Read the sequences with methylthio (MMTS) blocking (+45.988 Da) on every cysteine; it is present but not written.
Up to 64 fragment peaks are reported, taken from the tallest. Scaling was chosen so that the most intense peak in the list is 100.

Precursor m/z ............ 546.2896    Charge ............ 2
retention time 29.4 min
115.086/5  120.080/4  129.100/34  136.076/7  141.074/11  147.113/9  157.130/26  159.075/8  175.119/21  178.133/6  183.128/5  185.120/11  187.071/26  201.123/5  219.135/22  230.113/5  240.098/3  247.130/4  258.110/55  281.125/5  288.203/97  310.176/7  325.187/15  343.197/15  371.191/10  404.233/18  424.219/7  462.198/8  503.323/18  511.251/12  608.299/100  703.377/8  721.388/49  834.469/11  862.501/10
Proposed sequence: ADAILPSNYK - very strong, 99%
Modifications: none
Molecular formula: C49H78N12O16
Error: -1.1 ppm
Share of listed intensity explained: 52%
Cleavages seen: 8 of 9
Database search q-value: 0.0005
Observed mass: 1090.565 Da
Ion assignments:
- 147.113: y1
- 310.176: y2
- 424.219: y3
- 511.251: y4
- 608.299: y5
- 721.388: y6
- 834.469: y7
- 187.071: b2
- 258.110: b3
- 371.191: b4
- 703.377: y6-18
- 240.098: b3-18
- 159.075: a2
- 230.113: a3
- 343.197: a4
- 462.198: internal-PSNY
- 136.076: Imm-Y

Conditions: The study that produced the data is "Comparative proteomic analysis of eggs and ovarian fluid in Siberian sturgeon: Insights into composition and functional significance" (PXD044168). The origin of the sample is Acipenser baerii. For digestion, trypsin was used. These spectra were measured on Orbitrap Exploris 480.